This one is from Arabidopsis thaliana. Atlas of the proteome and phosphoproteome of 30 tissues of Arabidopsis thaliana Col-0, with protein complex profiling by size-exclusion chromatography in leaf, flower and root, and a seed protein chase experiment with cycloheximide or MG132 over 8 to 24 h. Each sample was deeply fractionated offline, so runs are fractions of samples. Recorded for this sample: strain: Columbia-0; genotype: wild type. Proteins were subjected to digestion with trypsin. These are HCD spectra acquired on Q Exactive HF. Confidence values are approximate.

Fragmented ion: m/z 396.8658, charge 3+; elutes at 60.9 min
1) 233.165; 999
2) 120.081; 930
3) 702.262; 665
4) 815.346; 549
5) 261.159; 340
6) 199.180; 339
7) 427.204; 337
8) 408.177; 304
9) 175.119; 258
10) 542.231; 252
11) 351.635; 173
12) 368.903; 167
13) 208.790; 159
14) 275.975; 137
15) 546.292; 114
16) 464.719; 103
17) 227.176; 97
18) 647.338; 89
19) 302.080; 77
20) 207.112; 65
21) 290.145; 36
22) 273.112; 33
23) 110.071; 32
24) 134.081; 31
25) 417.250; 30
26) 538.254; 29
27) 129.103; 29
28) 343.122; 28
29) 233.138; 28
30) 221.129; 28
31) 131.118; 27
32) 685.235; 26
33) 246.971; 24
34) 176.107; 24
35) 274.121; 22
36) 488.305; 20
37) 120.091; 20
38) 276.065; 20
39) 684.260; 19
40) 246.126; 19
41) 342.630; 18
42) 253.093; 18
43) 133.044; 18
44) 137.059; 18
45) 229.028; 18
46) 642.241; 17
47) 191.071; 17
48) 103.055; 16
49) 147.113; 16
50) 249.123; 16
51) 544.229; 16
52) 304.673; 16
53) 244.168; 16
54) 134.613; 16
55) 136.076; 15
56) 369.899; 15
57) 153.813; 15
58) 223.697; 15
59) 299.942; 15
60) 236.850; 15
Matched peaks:
imm H 110.071
imm F 120.081
imm C(cam) 133.044
y1 175.119
internal-IL-CO 199.180
internal-IL 227.176
a2 233.165
internal-LC(+57.02)-CO 246.126
internal-DH 253.093
b2 261.159
internal-LC(+57.02) 274.121
internal-C(+57.02)D 276.065
y2 290.145
y5-H2O^2 342.630
y5-NH3^2 343.122
y5^2 351.635
y6^2 408.177
y3 427.204
y7^2 464.719
y8^2 538.254
y4 542.231
y5-NH3 685.235
y5 702.262
y6 815.346
Best candidate: IFILC(+57.02)DHDR (prob. 99%)
Chemical formula: C52H81N15O15S
Precursor error: -0.1 ppm
Intensity explained: 80%
Bonds covered: 8 of 8
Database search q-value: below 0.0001
Precursor neutral mass: 1187.576 Da
Residues whose order the peaks leave open: none